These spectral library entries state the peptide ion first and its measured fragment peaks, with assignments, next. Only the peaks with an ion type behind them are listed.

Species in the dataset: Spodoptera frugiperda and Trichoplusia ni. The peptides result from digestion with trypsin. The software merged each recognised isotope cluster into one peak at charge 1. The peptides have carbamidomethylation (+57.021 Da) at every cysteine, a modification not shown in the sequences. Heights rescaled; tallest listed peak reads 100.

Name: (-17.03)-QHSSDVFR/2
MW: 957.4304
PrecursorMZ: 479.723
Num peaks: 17
120.081 4 Imm-F
158.093 2 y1-NH3
175.120 14 y1
221.104 54 a2
249.098 68 b2
305.162 5 y2-NH3
308.135 3 a3
322.189 8 y2
336.132 20 b3
421.254 27 y3
520.180 8 b5-H2O
536.288 14 y4
538.189 13 b5
619.255 2 b6-H2O
623.316 32 y5
692.336 4 y6-H2O
710.348 100 y6
Estimated probability: 0.99